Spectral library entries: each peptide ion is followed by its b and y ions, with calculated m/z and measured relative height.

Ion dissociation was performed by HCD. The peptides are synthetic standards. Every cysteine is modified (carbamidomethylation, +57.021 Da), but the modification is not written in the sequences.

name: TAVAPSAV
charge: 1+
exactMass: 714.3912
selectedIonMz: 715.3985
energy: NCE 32
peak_mz: [173.092, 189.123, 272.160, 276.155, 343.198, 373.208, 440.250, 444.245, 527.282, 598.320]
I: [13, 6, 36, 10, 11, 100, 2, 20, 2, 2]
label: ["b2", "y2", "b3", "y3", "b4", "y4", "b5", "y5", "b6", "b7"]

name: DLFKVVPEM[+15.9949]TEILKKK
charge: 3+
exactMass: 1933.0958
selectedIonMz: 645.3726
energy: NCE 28
peak_mz: [147.113, 229.118, 275.208, 376.187, 403.303, 430.284, 503.802, 516.387, 588.802, 603.350, 616.850, 629.471, 666.384, 702.419, 715.918, 758.513, 779.965, 853.500, 859.561, 894.502, 928.514, 1006.597, 1232.692]
I: [27, 40, 27, 20, 13, 13, 20, 27, 20, 40, 100, 33, 40, 93, 33, 20, 47, 40, 33, 13, 20, 7, 13]
label: ["y1", "b2", "y2", "b3", "y3", "y7^2", "y8^2", "y4", "b10^2", "b5", "y10^2", "y5", "y11^2", "b6", "y12^2", "y6", "y13^2", "y14^2", "y7", "b15^2", "b8", "y8", "y10"]

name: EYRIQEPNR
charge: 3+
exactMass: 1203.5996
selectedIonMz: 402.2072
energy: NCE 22
peak_mz: [175.119, 193.611, 289.162, 345.682, 386.215, 456.754, 515.257, 538.286, 643.316, 690.357]
I: [6, 20, 4, 2, 100, 8, 24, 8, 3, 5]
label: ["y1", "y3^2", "y2", "b5^2", "y3", "y7^2", "y4", "y8^2", "y5", "b5"]

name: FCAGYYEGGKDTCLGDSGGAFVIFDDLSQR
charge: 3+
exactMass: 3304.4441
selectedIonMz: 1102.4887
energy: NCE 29
peak_mz: [175.119, 303.178, 308.106, 379.143, 390.210, 436.165, 497.254, 503.294, 599.228, 618.321, 733.348, 762.292, 880.416, 891.334, 897.859, 941.375, 948.356, 993.500, 998.396, 1029.484, 1033.915, 1092.568, 1107.449, 1133.472, 1156.983, 1179.555, 1208.066, 1239.637, 1248.499, 1272.587, 1310.674, 1349.547, 1354.119, 1367.695, 1424.717, 1435.651, 1464.161, 1499.680, 1509.577, 1511.749, 1622.661, 1626.776, 1683.797, 1794.710]
I: [10, 5, 35, 12, 14, 11, 3, 26, 11, 30, 31, 5, 85, 7, 5, 3, 2, 100, 3, 1, 8, 52, 3, 2, 2, 3, 10, 43, 2, 7, 10, 2, 11, 10, 15, 3, 8, 9, 2, 14, 3, 3, 8, 2]
label: ["y1", "y2", "b2", "b3", "y3", "b4", "y8^2", "y4", "b5", "y5", "y6", "b6", "y7", "b7", "b16^2", "b17^2", "b8", "y8", "b19^2", "y19^2", "b20^2", "y9", "b21^2", "b10", "b22^2", "y22^2", "y23^2", "y10", "b11", "y24^2", "y11", "b12", "y25^2", "y12", "y13", "y26^2", "y27^2", "y28^2", "b13", "y14", "b14", "y15", "y16", "b16"]

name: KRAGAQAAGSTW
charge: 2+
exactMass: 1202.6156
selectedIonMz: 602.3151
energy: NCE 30
peak_mz: [205.097, 285.203, 306.145, 377.720, 393.177, 406.230, 449.746, 484.299, 500.270, 521.235, 612.358, 683.395, 754.432, 811.453, 898.485, 999.533]
I: [89, 6, 100, 19, 8, 11, 29, 8, 75, 13, 20, 37, 61, 52, 60, 43]
label: ["y1", "b2", "y2", "b8^2", "y3", "b9^2", "b10^2", "b5", "b11^2", "y5", "b6", "b7", "b8", "b9", "b10", "b11"]

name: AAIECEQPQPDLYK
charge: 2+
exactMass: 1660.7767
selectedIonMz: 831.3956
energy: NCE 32
peak_mz: [143.081, 147.113, 256.166, 310.176, 385.208, 423.260, 430.729, 538.287, 545.239, 635.340, 639.295, 674.281, 763.398, 802.340, 860.451, 988.510, 1027.451, 1117.552, 1277.583, 1406.626, 1519.710]
I: [8, 11, 26, 21, 13, 15, 1, 4, 5, 100, 1, 6, 2, 5, 91, 3, 1, 11, 18, 12, 1]
label: ["b2", "y1", "b3", "y2", "b4", "y3", "y7^2", "y4", "b5", "y5", "y10^2", "b6", "y6", "b7", "y7", "y8", "b9", "y9", "y10", "y11", "y12"]

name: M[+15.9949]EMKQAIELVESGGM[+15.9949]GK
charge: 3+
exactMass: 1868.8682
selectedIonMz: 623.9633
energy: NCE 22
peak_mz: [147.113, 204.134, 277.085, 341.147, 368.162, 390.681, 408.191, 424.704, 447.223, 465.213, 489.225, 511.745, 545.767, 552.245, 595.301, 659.823, 681.287, 703.339, 735.316, 780.356, 833.878, 848.400, 893.440, 977.443, 1022.482, 1090.527, 1189.596]
I: [2, 2, 1, 2, 2, 12, 8, 9, 8, 30, 60, 5, 100, 45, 51, 31, 90, 15, 10, 38, 2, 10, 14, 23, 10, 17, 2]
label: ["y1", "y2", "b2", "y7^2", "b6^2", "y8^2", "y4", "b7^2", "y9^2", "y5", "b8^2", "y10^2", "b9^2", "y6", "b10^2", "b11^2", "y7", "b12^2", "b6", "y8", "b15^2", "b7", "y9", "b8", "y10", "b9", "b10"]

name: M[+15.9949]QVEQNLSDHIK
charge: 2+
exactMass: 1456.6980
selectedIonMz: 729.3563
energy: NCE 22
peak_mz: [147.113, 260.197, 276.101, 375.170, 397.256, 504.212, 512.283, 591.809, 599.315, 599.761, 632.271, 655.839, 656.304, 746.314, 826.442, 859.398, 946.430, 954.500, 1061.457, 1083.543, 1182.611, 1198.516, 1310.670, 1311.600]
I: [18, 20, 100, 97, 28, 38, 15, 12, 45, 12, 19, 4, 40, 11, 42, 19, 3, 39, 12, 99, 73, 11, 4, 12]
label: ["y1", "y2", "b2", "b3", "y3", "b4", "y4", "y10^2", "y5", "b10^2", "b5", "y11^2", "b11^2", "b6", "y7", "b7", "b8", "y8", "b9", "y9", "y10", "b10", "y11", "b11"]

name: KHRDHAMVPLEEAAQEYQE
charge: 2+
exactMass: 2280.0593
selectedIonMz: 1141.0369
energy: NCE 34
peak_mz: [266.161, 276.119, 422.262, 439.182, 536.777, 537.289, 568.225, 593.319, 657.840, 674.348, 696.284, 722.362, 745.385, 757.880, 767.321, 793.399, 857.428, 876.426, 921.949, 975.494, 1003.481, 1067.510, 1072.547, 1185.631, 1306.580, 1314.674, 1443.716, 1514.753]
I: [4, 16, 8, 11, 5, 29, 2, 8, 13, 13, 4, 22, 15, 26, 2, 24, 21, 43, 24, 100, 13, 4, 3, 7, 3, 8, 3, 2]
label: ["b2", "y2", "b3", "y3", "b9^2", "b4", "y4", "b10^2", "b11^2", "b5", "y5", "b12^2", "b6", "b13^2", "y6", "b14^2", "b15^2", "b7", "b16^2", "b8", "b17^2", "b18^2", "b9", "b10", "y11", "b11", "b12", "b13"]

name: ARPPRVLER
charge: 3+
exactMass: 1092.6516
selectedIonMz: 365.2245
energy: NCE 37
peak_mz: [175.119, 228.146, 289.680, 304.162, 325.198, 336.711, 339.214, 385.238, 395.756, 417.246, 433.764, 460.277, 516.314, 769.468]
I: [75, 35, 24, 18, 17, 6, 6, 55, 6, 39, 100, 3, 34, 1]
label: ["y1", "b2", "b5^2", "y2", "b3", "y5^2", "b6^2", "y6^2", "b7^2", "y3", "y7^2", "b8^2", "y4", "y6"]

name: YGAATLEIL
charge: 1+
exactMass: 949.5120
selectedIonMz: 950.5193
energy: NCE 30
peak_mz: [132.102, 221.092, 245.186, 292.129, 363.166, 464.214, 577.298, 706.341, 819.425]
I: [11, 26, 22, 100, 52, 49, 44, 69, 15]
label: ["y1", "b2", "y2", "b3", "b4", "b5", "b6", "b7", "b8"]

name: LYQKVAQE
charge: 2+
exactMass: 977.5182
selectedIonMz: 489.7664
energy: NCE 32
peak_mz: [148.060, 276.119, 277.155, 347.156, 405.213, 433.224, 446.225, 533.308, 574.320, 632.377, 702.378, 831.472, 865.441]
I: [44, 23, 41, 16, 19, 8, 12, 6, 71, 17, 100, 4, 52]
label: ["y1", "y2", "b2", "y3", "b3", "y7^2", "y4", "b4", "y5", "b5", "y6", "b7", "y7"]